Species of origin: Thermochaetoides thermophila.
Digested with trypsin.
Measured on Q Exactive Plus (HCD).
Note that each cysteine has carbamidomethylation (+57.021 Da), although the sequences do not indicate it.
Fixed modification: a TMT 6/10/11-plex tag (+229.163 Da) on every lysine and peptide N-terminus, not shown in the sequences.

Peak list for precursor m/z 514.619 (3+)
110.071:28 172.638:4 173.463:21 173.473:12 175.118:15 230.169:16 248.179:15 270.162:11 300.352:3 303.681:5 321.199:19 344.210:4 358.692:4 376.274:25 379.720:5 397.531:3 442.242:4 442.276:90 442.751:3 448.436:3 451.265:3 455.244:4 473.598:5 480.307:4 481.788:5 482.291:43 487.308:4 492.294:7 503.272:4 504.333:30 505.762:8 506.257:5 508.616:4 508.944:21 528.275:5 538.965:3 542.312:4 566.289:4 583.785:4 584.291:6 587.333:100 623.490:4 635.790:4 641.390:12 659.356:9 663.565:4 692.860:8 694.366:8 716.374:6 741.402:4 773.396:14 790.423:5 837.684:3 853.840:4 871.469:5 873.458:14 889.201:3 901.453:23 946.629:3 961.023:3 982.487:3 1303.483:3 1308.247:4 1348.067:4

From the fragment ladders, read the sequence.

The precursor, m/z 514.619 with charge state 3+, has neutral mass 1540.835 Da.

y ions: C-terminus first, starting mass water plus a proton (19.018):
y1 376.274: +357.256 = K(+229.16)
y2 504.333: +128.059 = Q
y3 641.390: +137.057 = H
From the last y ion to the whole peptide (MH+): 900.45 = a stretch that the mass alone does not identify

b ions: N-terminus first, starting mass one proton (1.007):
b1 344.210: +343.203 = N with the terminal +229.16
b? 659.356: +315.146 = a stretch that the mass alone does not identify
b? 716.374: +57.018 = G
b? 773.396: +57.022 = G
b? 901.453: +128.057 = Q
Going from the last b ion to the whole peptide (MH+ minus water): 622.38 = a stretch that the mass alone does not identify

Reading, N- to C-terminus: N<315.146>GGQHQK (unresolved stretches are given as masses).

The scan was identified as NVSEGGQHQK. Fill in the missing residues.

315.146: VSE, 315.143 by calculation
Its calculated mass is 1540.836 Da, and the precursor gives 1540.835.

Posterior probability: 99%
Fragment annotation: 110.071: immonium H, 230.169: whole tag, 321.199: y3++, 344.210: b1, 376.274: y1, 487.308: y2-NH3, 504.333: y2, 508.616: precursor-H2O+++, 508.944: precursor-NH3+++, 583.785: b9++, 641.390: y3, 659.356: b4, 716.374: b5, 773.396: b6, 873.458: a7, 901.453: b7